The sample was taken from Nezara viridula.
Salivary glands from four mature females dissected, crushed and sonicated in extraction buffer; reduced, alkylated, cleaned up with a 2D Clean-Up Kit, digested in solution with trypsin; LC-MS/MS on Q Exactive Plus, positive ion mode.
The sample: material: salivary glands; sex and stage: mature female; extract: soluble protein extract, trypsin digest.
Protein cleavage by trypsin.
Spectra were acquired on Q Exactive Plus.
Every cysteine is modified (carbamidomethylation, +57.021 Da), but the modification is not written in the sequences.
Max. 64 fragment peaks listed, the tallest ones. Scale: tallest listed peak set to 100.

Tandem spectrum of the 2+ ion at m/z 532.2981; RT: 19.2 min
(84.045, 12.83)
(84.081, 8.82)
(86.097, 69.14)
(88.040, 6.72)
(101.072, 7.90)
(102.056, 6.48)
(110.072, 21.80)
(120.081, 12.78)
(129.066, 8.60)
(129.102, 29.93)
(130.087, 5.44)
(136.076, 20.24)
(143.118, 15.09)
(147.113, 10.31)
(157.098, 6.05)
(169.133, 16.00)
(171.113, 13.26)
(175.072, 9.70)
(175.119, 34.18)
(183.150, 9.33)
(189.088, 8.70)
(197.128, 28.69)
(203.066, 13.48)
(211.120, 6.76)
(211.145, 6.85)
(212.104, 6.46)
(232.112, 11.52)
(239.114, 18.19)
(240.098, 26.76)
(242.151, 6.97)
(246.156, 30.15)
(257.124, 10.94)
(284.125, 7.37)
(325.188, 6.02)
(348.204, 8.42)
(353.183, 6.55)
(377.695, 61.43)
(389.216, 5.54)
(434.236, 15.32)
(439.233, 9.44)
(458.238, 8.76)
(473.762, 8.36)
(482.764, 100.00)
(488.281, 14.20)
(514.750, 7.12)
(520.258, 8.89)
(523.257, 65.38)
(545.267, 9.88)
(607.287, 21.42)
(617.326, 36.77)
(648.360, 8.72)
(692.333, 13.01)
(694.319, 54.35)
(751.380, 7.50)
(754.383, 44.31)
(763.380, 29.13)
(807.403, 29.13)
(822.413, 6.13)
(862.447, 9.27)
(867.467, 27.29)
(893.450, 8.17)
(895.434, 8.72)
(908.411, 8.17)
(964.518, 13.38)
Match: VPLHELEAR
Assignment confidence: confident
Modifications: none; Calculated mass: 1062.5822 Da; Error: -0.5 ppm; Explained intensity: 48%; Bonds covered: 7 of 8; From protein: Mitochondrial-processing peptidase subunit beta (NEZAVI_LOCUS2716, A0A9P0E3Q9); Residues: 441-449; Measured neutral mass: 1062.582 Da; Residues the ladder does not order: L6-E7
Ions assigned: 175.119 (y1), 246.156 (y2), 488.281 (y4), 617.326 (y5), 754.383 (y6), 377.695 (y6^2+), 867.467 (y7), 434.236 (y7^2+), 964.518 (y8), 482.764 (y8^2+), 197.128 (b2), 473.762 (y8-18^2+), 169.133 (a2), 183.150 (internal-PL-28), 211.145 (internal-PL), 348.204 (internal-PLH), 84.045 (E-18 immonium), 86.097 (L/I immonium), 102.056 (E immonium), 110.072 (H immonium)
Probably co-isolated: QQISSMVDR (2+), giving 257.124 (b2), 389.216 (y3), 520.258 (y4), 607.287 (y5), 694.319 (y6), 807.403 (y7)